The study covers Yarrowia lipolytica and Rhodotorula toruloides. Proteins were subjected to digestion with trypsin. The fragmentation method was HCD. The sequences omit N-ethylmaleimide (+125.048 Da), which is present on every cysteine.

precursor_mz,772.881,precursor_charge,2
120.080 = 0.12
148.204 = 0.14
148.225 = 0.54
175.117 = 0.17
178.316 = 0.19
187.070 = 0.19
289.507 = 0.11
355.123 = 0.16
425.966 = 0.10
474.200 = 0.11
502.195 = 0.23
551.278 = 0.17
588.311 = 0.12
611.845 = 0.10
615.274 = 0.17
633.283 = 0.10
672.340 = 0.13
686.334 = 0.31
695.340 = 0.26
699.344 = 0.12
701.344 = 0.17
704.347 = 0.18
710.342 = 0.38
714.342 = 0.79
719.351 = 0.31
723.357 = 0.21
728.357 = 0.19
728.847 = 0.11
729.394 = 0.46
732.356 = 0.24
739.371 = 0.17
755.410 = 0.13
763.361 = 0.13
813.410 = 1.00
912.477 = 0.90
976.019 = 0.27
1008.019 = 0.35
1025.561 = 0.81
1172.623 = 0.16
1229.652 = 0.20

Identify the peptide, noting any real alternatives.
{"EGEGFLVVYSTTSR": 0.99}

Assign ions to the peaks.
| m/z | ion |
|---|---|
| 175.117 | y1 |
| 551.278 | y5 |
| 714.342 | y6 |
| 813.410 | y7 |
| 912.477 | y8 |
| 1025.561 | y9 |
| 1172.623 | y10 |
| 1229.652 | y11 |
| 187.070 | b2 |
| 633.283 | b6 |
| 732.356 | b7 |
| 355.123 | b4-18 |
| 502.195 | b5-18 |
| 615.274 | b6-18 |
| 120.080 | imm. F |

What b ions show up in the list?
b2, b6 and b7.